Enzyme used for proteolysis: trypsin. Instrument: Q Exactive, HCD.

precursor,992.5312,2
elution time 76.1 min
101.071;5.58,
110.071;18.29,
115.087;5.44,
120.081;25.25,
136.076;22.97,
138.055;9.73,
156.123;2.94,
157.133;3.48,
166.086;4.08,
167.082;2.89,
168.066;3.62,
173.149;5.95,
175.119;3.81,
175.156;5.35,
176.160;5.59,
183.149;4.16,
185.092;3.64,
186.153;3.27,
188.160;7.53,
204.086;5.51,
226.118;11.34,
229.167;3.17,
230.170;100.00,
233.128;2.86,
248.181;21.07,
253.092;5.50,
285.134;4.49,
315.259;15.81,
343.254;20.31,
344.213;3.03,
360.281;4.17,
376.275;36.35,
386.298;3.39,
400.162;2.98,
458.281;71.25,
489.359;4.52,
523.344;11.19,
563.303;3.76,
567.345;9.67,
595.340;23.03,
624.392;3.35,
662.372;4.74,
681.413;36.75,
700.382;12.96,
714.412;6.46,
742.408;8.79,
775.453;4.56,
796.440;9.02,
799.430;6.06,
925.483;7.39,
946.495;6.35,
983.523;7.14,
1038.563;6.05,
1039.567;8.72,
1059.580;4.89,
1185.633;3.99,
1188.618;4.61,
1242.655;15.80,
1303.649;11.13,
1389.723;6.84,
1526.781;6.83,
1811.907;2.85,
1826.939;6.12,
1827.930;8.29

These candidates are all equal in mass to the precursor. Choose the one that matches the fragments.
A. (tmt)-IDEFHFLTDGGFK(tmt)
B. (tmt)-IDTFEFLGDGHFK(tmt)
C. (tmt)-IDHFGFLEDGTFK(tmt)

Answer: C

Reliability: confident
Assignments:
  110.071 imm H
  120.081 imm F
  230.170 tag ion
  253.092 internal-DH
  285.134 internal-HF
  315.259 a1
  343.254 b1
  376.275 y1
  400.162 internal-DHF
  458.281 b2
  523.344 y2
  567.345 a3
  595.340 b3
  624.392 y3
  681.413 y4
  714.412 a4
  742.408 b4
  796.440 y5
  799.430 b5
  925.483 y6
  946.495 b6
  983.523 parent-H2O++
  1038.563 y7
  1059.580 b7
  1185.633 y8
  1188.618 b8
  1242.655 y9
  1303.649 b9
  1389.723 y10
  1526.781 y11